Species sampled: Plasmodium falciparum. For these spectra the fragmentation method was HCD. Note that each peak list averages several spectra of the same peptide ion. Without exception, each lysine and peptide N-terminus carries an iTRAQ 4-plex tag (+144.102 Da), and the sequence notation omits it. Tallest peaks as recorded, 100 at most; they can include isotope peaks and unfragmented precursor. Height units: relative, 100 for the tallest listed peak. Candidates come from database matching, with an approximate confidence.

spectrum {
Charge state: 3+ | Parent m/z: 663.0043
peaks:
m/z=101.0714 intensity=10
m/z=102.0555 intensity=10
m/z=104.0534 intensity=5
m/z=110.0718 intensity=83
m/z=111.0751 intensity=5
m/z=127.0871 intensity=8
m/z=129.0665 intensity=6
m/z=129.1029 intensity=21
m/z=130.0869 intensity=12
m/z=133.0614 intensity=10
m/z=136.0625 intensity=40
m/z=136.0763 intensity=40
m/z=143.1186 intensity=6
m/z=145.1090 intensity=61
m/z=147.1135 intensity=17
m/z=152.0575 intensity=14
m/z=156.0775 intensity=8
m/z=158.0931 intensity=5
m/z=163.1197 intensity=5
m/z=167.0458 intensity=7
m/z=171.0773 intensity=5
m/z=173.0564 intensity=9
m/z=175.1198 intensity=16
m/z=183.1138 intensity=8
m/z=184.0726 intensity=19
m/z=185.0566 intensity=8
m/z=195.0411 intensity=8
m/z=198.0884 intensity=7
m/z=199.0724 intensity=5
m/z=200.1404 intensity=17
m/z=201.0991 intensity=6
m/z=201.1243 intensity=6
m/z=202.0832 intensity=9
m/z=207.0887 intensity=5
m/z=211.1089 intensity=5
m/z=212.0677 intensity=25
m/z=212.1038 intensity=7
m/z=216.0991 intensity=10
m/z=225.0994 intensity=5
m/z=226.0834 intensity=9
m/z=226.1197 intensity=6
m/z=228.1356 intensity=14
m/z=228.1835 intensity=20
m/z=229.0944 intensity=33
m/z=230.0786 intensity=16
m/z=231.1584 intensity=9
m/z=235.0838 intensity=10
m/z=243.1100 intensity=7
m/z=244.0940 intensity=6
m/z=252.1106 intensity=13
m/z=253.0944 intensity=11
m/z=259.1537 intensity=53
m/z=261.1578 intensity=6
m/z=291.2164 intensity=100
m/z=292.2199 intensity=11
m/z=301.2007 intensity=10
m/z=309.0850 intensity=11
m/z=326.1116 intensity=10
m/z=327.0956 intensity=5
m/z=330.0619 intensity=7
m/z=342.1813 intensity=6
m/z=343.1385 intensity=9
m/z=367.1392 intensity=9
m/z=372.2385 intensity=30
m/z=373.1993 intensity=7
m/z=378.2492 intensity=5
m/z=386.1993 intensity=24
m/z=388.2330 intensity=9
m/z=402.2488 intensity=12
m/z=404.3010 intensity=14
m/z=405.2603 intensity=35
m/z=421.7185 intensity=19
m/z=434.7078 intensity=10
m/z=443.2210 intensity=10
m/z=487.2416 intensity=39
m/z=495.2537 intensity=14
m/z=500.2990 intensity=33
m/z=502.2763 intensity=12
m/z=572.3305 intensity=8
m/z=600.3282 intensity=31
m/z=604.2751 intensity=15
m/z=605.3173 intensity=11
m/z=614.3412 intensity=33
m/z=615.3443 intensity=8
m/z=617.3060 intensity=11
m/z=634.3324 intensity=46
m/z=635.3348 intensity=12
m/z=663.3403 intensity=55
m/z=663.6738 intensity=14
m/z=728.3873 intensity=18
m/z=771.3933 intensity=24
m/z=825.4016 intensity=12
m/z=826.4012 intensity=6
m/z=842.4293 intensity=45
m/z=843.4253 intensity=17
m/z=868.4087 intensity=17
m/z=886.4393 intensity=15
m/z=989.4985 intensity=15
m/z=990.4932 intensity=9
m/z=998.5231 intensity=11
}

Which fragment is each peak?
y1 = 291.22, H immonium = 110.07, cleaved tag = 145.11, b1 = 259.15, y4 = 634.33, b6 = 842.43, y2 = 405.26, b4 = 614.34, b3 = 500.30, int NN = 229.09, b2 = 372.24, y5^2+ = 386.20, y5 = 771.39, b5 = 728.39, y6-NH3 = 868.41, int IN-CO = 200.14, b6 isotope = 843.43, int DN = 230.08, b7 = 989.50, int IN = 228.14, int NH = 252.11, y4 isotope = 635.33, y3-NH3 = 502.28, b6-NH3 = 825.40, y4-NH3 = 617.31, y7 = 998.52, int HD = 253.09, y1 isotope = 292.22, y6-NH3^2+ = 434.71, Q immonium = 101.07, y6^2+ = 443.22, b7 isotope = 990.49, y2-NH3 = 388.23, int NNN = 343.14, a1 = 231.16, int DN-CO = 202.08, int NHD = 367.14, b4 isotope = 615.34, int QN = 243.11, int FI = 261.16, b6-NH3 isotope = 826.40, int NN-CO = 201.10, H immonium isotope = 111.08, int HD-CO = 225.10

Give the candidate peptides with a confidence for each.
#1 NIQNNNFINHDNNK | almost certain, 99%

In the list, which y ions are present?
y1, y2, y4, y5, y6 and y7.